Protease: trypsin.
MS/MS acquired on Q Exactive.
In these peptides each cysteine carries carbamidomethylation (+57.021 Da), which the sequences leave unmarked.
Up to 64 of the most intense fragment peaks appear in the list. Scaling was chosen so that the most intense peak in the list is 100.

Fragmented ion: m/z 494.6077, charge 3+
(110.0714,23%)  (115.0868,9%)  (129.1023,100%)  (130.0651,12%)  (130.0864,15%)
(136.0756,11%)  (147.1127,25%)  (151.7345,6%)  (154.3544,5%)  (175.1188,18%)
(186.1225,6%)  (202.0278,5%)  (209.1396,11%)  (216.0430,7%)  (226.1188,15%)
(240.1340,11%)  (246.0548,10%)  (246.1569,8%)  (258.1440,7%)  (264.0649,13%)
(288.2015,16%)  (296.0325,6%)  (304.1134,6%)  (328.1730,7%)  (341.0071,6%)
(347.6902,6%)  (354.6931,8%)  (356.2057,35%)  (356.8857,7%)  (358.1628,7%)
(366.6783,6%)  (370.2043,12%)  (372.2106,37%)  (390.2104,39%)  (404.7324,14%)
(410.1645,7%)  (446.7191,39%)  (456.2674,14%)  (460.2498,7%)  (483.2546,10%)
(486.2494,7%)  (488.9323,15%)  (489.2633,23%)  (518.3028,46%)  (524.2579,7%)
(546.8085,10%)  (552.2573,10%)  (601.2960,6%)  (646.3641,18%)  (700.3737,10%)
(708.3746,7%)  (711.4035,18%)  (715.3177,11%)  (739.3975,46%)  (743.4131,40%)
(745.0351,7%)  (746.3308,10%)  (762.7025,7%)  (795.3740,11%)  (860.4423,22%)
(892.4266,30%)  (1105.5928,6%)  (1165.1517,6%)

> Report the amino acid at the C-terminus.
Arginine, i.e. R.

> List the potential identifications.
GGGRKPWPQKGTGR
ID confidence: 0.99

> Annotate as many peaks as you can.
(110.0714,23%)[unknown]  (115.0868,9%)[unknown]  (129.1023,100%)[unknown]  (130.0651,12%)[unknown]  (130.0864,15%)[unknown]
(136.0756,11%)[unknown]  (147.1127,25%)[unknown]  (151.7345,6%)[unknown]  (154.3544,5%)[unknown]  (175.1188,18%)[y(1)]
(186.1225,6%)[unknown]  (202.0278,5%)[unknown]  (209.1396,11%)[unknown]  (216.0430,7%)[unknown]  (226.1188,15%)[unknown]
(240.1340,11%)[unknown]  (246.0548,10%)[unknown]  (246.1569,8%)[unknown]  (258.1440,7%)[unknown]  (264.0649,13%)[unknown]
(288.2015,16%)[unknown]  (296.0325,6%)[unknown]  (304.1134,6%)[unknown]  (328.1730,7%)[b(4)]  (341.0071,6%)[unknown]
(347.6902,6%)[unknown]  (354.6931,8%)[unknown]  (356.2057,35%)[unknown]  (356.8857,7%)[unknown]  (358.1628,7%)[unknown]
(366.6783,6%)[unknown]  (370.2043,12%)[b(7)^2]  (372.2106,37%)[y(7)^2]  (390.2104,39%)[y(4)]  (404.7324,14%)[unknown]
(410.1645,7%)[unknown]  (446.7191,39%)[unknown]  (456.2674,14%)[b(5)]  (460.2498,7%)[unknown]  (483.2546,10%)[unknown]
(486.2494,7%)[unknown]  (488.9323,15%)[precursor-NH3^3]  (489.2633,23%)[precursor-NH3^3+i]  (518.3028,46%)[y(5)]  (524.2579,7%)[unknown]
(546.8085,10%)[b(10)^2]  (552.2573,10%)[unknown]  (601.2960,6%)[unknown]  (646.3641,18%)[y(6)]  (700.3737,10%)[unknown]
(708.3746,7%)[unknown]  (711.4035,18%)[a(7)]  (715.3177,11%)[unknown]  (739.3975,46%)[b(7)]  (743.4131,40%)[y(7)]
(745.0351,7%)[unknown]  (746.3308,10%)[unknown]  (762.7025,7%)[unknown]  (795.3740,11%)[unknown]  (860.4423,22%)[unknown]
(892.4266,30%)[unknown]  (1105.5928,6%)[unknown]  (1165.1517,6%)[unknown]

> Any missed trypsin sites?
missed=2; after R4 and K10.

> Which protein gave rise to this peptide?
Large ribosomal subunit protein uL4m (MRPL4, Q9BYD3, Homo sapiens), residues 122 to 135.